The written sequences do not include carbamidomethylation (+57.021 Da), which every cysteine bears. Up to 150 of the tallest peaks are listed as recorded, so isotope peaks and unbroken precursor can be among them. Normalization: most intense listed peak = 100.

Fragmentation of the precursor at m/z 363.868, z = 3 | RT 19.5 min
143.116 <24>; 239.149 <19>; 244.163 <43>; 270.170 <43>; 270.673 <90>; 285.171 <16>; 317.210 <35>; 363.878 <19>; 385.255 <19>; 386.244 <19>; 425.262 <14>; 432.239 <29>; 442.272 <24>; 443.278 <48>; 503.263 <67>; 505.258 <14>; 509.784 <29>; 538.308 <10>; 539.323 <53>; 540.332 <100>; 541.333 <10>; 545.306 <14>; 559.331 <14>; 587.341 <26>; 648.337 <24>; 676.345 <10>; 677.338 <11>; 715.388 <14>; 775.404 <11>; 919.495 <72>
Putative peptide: AVRPYAGMPK [0.99]
Modified residues: none
Molecular formula: C49H80N14O12S
Intensity explained: 30%
Source protein: Amino acid transporter heavy chain SLC3A1 (Slc3a1, Q91WV7)
Observed mass: 1088.582 Da
Order not shown by the fragments: R3-Y5, A6-G7, P9-K10
Assignments:
m/z 143.116: a(2)
m/z 244.163: y(2)
m/z 503.263: y(5)
m/z 509.784: y(9)^2+
m/z 587.341: b(5)
m/z 715.388: b(7)
m/z 919.495: y(8)

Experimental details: Source organism: Mus musculus. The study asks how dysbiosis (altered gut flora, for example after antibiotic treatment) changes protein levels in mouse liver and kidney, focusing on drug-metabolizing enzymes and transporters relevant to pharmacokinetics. Recorded for this sample: material: kidney. The proteins had been digested by trypsin. The experiment used TripleTOF 5600 as its mass spectrometer.